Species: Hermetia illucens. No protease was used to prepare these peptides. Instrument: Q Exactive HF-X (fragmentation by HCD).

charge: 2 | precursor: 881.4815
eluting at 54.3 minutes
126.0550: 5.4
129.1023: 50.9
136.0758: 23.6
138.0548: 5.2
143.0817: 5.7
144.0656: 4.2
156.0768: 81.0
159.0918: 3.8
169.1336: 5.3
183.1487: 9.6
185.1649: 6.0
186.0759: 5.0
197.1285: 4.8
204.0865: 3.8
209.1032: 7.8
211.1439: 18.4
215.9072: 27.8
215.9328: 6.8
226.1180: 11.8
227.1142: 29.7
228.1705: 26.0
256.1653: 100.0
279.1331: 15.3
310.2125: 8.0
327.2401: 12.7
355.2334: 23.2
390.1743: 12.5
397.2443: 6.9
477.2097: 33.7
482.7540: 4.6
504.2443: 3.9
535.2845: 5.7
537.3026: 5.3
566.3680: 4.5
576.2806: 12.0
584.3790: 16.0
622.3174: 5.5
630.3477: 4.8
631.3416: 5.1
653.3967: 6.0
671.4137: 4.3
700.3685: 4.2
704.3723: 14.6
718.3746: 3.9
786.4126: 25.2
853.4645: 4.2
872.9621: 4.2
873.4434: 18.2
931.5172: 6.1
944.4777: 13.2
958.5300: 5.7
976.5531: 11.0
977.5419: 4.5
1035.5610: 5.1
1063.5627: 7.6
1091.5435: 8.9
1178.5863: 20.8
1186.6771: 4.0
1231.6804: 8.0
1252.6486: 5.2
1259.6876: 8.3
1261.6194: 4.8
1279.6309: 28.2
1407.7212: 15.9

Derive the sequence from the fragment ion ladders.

Neutral precursor mass: 1760.948 Da, from m/z 881.4815 at charge 2+.

y series from the C-terminal end, starting value H2O + H+ (19.018):
y1 156.0768: +137.0590 = H
y2 227.1142: +71.0374 = A
y3 390.1743: +163.0601 = Y
y4 477.2097: +87.0354 = S
y5 576.2806: +99.0709 = V
y7 786.4126: +210.1320 = a gap that may be L/I + P (this step gives no order)
y8 873.4434: +87.0308 = S
y9 944.4777: +71.0343 = A
y10 1091.5435: +147.0658 = F
y11 1178.5863: +87.0428 = S
y12 1279.6309: +101.0446 = T
y13 1407.7212: +128.0903 = K
Gap from the last y ion to MH+: 354.23 = a stretch that the mass alone does not identify

We read the b series from the N-terminus, starting from a proton (1.007):
b2 143.0817: +142.0744 = maybe A + A
b3 256.1653: +113.0836 = L/I
b4 355.2334: +99.0681 = V
b6 584.3790: +229.1456 = a gap that may be K + T (this step gives no order)
b7 671.4137: +87.0347 = S
b? 976.5531: +305.1394 = a stretch that the mass alone does not identify
b? 1186.6771: +210.1240 = a gap that may be L/I + P (this step gives no order)

Reading, N- to C-terminus: [142.0744]LVKTSFAS[210.1240]VSYAH (unresolved stretches are given as masses). Leu and Ile weigh the same, so both are written L.

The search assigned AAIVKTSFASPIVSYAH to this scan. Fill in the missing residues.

142.0744 = AA (calculated 142.074)
210.1240 = PI (calculated 210.137)
The whole peptide comes to 1760.946 Da, against 1760.948 measured.

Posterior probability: 0.99
Assignments:
* 256.1653 = b3
* 156.0768 = y1
* 477.2097 = y4
* 227.1142 = y2
* 1279.6309 = y12
* 228.1705 = a3
* 786.4126 = y7
* 136.0758 = Y immonium
* 355.2334 = b4
* 1178.5863 = y11
* 211.1439 = int PI
* 873.4434 = y8
* 584.3790 = b6
* 1407.7212 = y13
* 704.3723 = y13²⁺
* 944.4777 = y9
* 327.2401 = a4
* 390.1743 = y3
* 576.2806 = y5
* 976.5531 = b10
* 183.1487 = int PI-CO
* 1091.5435 = y10
* 310.2125 = int PIV
* 209.1032 = y2-H2O
* 397.2443 = int SPIV
* 653.3967 = b7-H2O
* 143.0817 = b2
* 958.5300 = b10-H2O
* 537.3026 = b11²⁺
* 631.3416 = int PIVSYA
* 1261.6194 = y12-H2O
* 566.3680 = b6-H2O
* 671.4137 = b7
* 872.9621 = parent-NH3²⁺
* 1186.6771 = b12